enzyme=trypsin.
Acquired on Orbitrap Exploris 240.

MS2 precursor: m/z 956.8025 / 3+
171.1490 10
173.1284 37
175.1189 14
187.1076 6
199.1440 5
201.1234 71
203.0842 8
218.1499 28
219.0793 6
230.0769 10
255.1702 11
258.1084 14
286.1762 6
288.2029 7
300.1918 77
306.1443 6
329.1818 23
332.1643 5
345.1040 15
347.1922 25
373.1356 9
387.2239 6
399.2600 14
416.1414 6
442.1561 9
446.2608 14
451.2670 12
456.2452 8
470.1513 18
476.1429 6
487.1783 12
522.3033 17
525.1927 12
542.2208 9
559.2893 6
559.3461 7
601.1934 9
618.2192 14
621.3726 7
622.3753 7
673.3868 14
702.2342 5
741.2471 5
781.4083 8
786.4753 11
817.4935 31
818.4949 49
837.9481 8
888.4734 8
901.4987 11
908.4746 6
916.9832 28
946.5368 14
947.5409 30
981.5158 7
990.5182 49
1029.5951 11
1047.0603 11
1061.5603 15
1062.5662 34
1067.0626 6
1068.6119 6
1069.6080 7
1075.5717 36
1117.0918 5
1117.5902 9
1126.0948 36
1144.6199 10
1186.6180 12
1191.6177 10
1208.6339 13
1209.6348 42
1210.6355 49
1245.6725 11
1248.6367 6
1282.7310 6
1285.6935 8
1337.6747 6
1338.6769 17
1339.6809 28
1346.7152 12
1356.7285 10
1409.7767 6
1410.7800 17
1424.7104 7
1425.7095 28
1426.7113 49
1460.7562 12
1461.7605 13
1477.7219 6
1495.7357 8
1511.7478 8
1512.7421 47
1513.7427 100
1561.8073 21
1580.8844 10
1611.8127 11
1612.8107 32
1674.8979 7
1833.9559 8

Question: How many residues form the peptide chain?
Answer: It has 27 residues.

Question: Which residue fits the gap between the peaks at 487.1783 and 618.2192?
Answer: Spacing 131.0409 -> methionine (M), residue mass 131.0405.

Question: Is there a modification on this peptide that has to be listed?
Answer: No modification to report.

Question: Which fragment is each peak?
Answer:
218.1499	y2 +AK
347.1922	y3 +E
446.2608	y4 +V
559.3461	y5 +L
673.3868	y6 +N
786.4753	y7 +I
901.4987	y8 +D
1029.5951	y9 +K
1144.6199	y10 +D
1245.6725	y11 +T
1346.7152	y12 +T
1460.7562	y13 +N
1561.8073	y14 +T
781.4083	y14^2
1674.8979	y15 +L
837.9481	y15^2
888.4734	y16^2 +T
916.9832	y17^2 +G
990.5182	y18^2 +F
1047.0603	y19^2 +I
1075.5717	y20^2 +G
1126.0948	y21^2 +T
1191.6177	y22^2 +M
1248.6367	y23^2 +N
258.1084	b3 +AAD
373.1356	b4 +D
487.1783	b5 +N
618.2192	b6 +M
201.1234	y2-17
329.1818	y3-18
908.4746	y17-17^2
981.5158	y18-18^2
1067.0626	y20-17^2
1117.0918	y21-18^2
1117.5902	y21-17^2
470.1513	b5-17
601.1934	b6-17
702.2342	b7-17
306.1443	int. FGT
345.1040	int. DDN
416.1414	int. ADDN
456.2452	int. DINL
476.1429	int. DDNM
1461.7605	y13 13C

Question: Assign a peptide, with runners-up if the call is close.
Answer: AADDNMTGIFGTLTNTTDKDINLVEAK
How sure: 0.99
Also possible: none
Apparently also in the isolation window: SLVVSSEFDEPVVAYLR [z=2] - y1 175.1189, y2 288.2029, b3 300.1918, b4 399.2600, y3 451.2670, y4 522.3033, y5 621.3726, y7 817.4935, y8 946.5368, y9 1061.5603, y10 1208.6339, y11 1337.6747, y12 1424.7104, y13 1511.7478